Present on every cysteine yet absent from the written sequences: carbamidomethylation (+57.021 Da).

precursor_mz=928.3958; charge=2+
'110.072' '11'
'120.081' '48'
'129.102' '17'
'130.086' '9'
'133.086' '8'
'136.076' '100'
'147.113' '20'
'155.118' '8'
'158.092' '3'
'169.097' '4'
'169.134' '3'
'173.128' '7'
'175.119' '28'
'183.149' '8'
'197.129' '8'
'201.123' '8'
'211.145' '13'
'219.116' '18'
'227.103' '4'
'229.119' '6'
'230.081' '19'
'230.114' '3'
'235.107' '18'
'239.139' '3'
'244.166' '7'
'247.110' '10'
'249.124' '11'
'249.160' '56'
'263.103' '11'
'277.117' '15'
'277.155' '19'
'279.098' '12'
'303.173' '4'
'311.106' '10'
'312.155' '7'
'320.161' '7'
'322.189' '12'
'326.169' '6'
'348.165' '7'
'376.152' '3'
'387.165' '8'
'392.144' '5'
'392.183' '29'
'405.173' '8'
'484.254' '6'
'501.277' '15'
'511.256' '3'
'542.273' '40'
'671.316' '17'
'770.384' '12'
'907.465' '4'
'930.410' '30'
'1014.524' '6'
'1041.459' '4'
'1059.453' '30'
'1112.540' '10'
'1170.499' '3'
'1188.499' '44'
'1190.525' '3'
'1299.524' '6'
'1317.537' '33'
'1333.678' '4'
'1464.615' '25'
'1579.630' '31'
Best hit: LYDFEEECVEGYFR (prob. 0.99)
Chemical formula: C84H114N18O28S
Calculated mass: 1854.7771 Da
Matched intensity: 69%
Annotation:
'110.072' '11' ?
'120.081' '48' imm(F)
'129.102' '17' ?
'130.086' '9' ?
'133.086' '8' ?
'136.076' '100' imm(Y)
'147.113' '20' ?
'155.118' '8' ?
'158.092' '3' y1-NH3+
'169.097' '4' ?
'169.134' '3' ?
'173.128' '7' ?
'175.119' '28' y1+
'183.149' '8' ?
'197.129' '8' ?
'201.123' '8' int VE-CO
'211.145' '13' ?
'219.116' '18' ?
'227.103' '4' ?
'229.119' '6' int VE
'230.081' '19' ?
'230.114' '3' ?
'235.107' '18' int DF-CO
'239.139' '3' ?
'244.166' '7' ?
'247.110' '10' ?
'249.124' '11' int FE-CO
'249.160' '56' a2+
'263.103' '11' int DF
'277.117' '15' int FE
'277.155' '19' b2+
'279.098' '12' int YD
'303.173' '4' ?
'311.106' '10' ?
'312.155' '7' ?
'320.161' '7' ?
'322.189' '12' y2+
'326.169' '6' ?
'348.165' '7' ?
'376.152' '3' ?
'387.165' '8' ?
'392.144' '5' int DFE
'392.183' '29' b3+
'405.173' '8' ?
'484.254' '6' ?
'501.277' '15' ?
'511.256' '3' ?
'542.273' '40' y4+
'671.316' '17' y5+
'770.384' '12' y6+
'907.465' '4' ?
'930.410' '30' y7+
'1014.524' '6' ?
'1041.459' '4' y8-H2O+
'1059.453' '30' y8+
'1112.540' '10' ?
'1170.499' '3' y9-H2O+
'1188.499' '44' y9+
'1190.525' '3' ?
'1299.524' '6' y10-H2O+
'1317.537' '33' y10+
'1333.678' '4' ?
'1464.615' '25' y11+
'1579.630' '31' y12+

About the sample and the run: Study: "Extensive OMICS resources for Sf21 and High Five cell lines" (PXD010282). The study's record names Spodoptera frugiperda and Trichoplusia ni. Recorded for this sample: strain: Sf21; material: cells; extract: tryptic peptides, high pH reversed-phase prefractionated; method: MaxQuant Andromeda peak list, HCD FTMS. Digest: trypsin. Fragment m/z values are singly charged equivalents where a charge could be assigned, and as recorded otherwise.